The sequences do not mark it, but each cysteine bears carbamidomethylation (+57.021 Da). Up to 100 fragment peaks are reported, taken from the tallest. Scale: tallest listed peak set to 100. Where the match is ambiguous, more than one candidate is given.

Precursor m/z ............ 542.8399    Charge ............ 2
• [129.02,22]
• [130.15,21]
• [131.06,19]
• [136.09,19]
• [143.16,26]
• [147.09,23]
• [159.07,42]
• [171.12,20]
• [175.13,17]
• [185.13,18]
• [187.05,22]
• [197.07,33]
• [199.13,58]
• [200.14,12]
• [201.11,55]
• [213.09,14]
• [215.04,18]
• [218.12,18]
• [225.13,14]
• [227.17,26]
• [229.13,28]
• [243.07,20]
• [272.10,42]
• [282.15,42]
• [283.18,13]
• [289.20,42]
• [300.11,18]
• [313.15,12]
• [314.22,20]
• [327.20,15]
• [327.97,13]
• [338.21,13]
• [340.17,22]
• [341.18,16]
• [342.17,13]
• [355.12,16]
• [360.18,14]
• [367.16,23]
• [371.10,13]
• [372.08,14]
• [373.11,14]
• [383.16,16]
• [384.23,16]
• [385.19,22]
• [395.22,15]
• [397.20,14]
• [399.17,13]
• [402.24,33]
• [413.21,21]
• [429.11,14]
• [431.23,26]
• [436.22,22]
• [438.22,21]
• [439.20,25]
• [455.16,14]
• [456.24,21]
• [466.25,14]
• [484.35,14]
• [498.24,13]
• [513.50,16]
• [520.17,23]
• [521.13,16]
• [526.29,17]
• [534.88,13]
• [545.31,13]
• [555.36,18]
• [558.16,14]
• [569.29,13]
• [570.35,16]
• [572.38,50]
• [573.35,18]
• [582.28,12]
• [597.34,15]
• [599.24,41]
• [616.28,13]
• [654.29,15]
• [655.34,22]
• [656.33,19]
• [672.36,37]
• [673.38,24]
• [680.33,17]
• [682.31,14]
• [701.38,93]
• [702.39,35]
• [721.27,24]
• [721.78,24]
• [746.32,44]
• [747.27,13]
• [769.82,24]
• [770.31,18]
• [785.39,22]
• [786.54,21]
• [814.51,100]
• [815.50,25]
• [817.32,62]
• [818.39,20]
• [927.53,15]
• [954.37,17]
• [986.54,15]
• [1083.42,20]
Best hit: VSLIQLAAAAK, probability 99%
Modified residues: none
Elemental formula: C49H89N13O14
Theoretical neutral mass: 1083.6652 Da
Precursor mass error: +0.0 ppm
Explained intensity: 18%
Protein: Uncharacterized protein (Tery_1311, Q116D8)
Species: Trichodesmium erythraeum
Precursor neutral mass: 1083.665 Da
Ions assigned: 147.09 y1 | 159.07 a2 | 187.05 b2 | 218.12 y2 | 272.10 a3 | 282.15 b3-H2O | 289.20 y3 | 300.11 b3 | 360.18 y4 | 385.19 a4 | 395.22 b4-H2O | 413.21 b4 | 431.23 y5 | 654.29 b6 | 672.36 y7 | 785.39 y8

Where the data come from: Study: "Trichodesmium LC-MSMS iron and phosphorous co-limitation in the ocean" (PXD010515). Source organism: Trichodesmium erythraeum IMS101. Conditions of this sample: strain: IMS101. Peptides were generated by digestion with trypsin. Spectra from Orbitrap Fusion. Fragment m/z values are accurate only to about 0.5.